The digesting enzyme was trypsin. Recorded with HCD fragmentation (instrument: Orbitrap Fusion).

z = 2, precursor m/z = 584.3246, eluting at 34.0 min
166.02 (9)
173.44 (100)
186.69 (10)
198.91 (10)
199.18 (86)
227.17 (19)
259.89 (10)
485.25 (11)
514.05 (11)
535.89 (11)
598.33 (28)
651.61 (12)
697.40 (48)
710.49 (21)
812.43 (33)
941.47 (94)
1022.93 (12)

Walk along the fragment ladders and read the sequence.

The neutral mass calculated from the precursor m/z 584.3246 and charge 2+ is 1166.635 Da.

y ladder, starting at 19.018 for water plus a proton, read from the C-terminus:
y? 485.25: +466.23 = residues not identified by this step
y? 598.33: +113.08 = L/I
y? 697.40: +99.07 = V
y? 812.43: +115.03 = D
y? 941.47: +129.04 = E
Interval from the last y ion to the full peptide (MH+): 226.17 = a gap consistent with L/I + L/I

What the steps support is (226.17 Da)EDVL(466.23 Da); they leave the rest open. Any L could be I.

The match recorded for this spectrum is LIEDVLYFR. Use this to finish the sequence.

LI accounts for the 226.17 gap (calc. 226.168).
YFR accounts for the 466.23 gap (calc. 466.233).
Its calculated mass is 1166.634 Da, and the precursor gives 1166.635.

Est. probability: 0.99
Ions assigned: 941.47 (y_7), 199.18 (a_2), 697.40 (y_5), 812.43 (y_6), 598.33 (y_4), 227.17 (b_2), 485.25 (y_3)